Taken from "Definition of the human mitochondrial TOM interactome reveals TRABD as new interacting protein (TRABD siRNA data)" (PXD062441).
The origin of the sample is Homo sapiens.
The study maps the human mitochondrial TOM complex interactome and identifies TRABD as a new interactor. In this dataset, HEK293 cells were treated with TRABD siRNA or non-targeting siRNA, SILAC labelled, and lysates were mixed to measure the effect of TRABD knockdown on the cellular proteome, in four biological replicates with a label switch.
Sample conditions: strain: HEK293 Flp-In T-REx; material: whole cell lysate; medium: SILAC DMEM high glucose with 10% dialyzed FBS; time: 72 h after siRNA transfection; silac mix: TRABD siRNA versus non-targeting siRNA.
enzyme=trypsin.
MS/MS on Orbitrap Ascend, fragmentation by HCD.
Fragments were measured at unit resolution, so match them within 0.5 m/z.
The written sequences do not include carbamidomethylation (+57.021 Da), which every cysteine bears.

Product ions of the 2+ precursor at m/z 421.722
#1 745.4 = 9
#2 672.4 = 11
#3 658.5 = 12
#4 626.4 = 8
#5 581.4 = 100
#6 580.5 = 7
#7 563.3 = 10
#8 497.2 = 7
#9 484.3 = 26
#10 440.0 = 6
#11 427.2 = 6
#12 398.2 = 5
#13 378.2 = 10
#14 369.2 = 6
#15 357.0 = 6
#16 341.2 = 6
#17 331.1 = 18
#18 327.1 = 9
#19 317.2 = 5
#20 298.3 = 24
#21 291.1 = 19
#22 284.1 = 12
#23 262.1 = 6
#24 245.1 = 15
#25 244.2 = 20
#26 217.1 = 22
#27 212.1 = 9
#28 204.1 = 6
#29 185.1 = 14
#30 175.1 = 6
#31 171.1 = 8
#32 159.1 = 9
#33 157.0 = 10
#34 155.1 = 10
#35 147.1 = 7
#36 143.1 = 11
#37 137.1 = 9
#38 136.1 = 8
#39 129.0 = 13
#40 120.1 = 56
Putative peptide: FNPGELR[Label:13C(6)15N(4)], probability 99%
Modified residues: a heavy SILAC label on R7
Formula: C31[13C]6H57N7[15N]4O11
Calculated mass: 841.4322 Da
Explained intensity: 48%
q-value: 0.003
Protein: Transcription elongation regulator 1 (TCERG1, O14776)
Neutral mass: 841.429 Da
Matched peaks:
ion	m/z
y1	185.1
b2-H2O	244.2
b2	262.1
y5²⁺	291.1
y2	298.3
a3	331.1
b3-H2O	341.2
b4-H2O	398.2
y3	427.2
y4	484.3
y5-H2O	563.3
y5	581.4
b6	658.5